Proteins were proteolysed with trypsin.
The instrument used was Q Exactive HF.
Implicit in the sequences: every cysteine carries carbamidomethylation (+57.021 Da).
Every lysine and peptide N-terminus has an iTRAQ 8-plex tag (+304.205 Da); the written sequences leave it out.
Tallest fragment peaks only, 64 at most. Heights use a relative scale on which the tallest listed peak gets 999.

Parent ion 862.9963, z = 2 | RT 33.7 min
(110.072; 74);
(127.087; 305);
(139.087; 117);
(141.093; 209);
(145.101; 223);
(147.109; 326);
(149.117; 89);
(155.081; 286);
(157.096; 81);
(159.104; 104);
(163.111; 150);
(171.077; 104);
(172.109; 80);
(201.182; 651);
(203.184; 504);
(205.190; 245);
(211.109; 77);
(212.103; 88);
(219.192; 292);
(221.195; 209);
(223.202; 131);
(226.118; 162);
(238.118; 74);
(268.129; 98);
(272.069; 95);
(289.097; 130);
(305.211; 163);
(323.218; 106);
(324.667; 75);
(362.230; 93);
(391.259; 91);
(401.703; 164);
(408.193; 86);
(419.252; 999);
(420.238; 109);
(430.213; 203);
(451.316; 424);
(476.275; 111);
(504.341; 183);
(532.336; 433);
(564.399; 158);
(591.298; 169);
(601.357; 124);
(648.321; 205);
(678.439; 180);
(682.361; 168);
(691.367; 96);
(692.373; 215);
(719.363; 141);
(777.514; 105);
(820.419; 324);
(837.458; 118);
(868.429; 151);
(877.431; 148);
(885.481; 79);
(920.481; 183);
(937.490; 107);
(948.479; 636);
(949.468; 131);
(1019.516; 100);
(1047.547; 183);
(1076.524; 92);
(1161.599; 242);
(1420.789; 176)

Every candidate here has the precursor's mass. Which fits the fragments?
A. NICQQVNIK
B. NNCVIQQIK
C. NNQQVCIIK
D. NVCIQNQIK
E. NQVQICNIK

Best fit: A

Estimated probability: 0.99
Ion assignments: 305.211 intact tag, 391.259 a1+, 419.252 b1+, 451.316 y1+, 504.341 a2+, 532.336 b2+, 564.399 y2+, 678.439 y3+, 692.373 b3+, 777.514 y4+, 820.419 b4+, 920.481 a5+, 948.479 b5+, 1047.547 b6+, 1161.599 b7+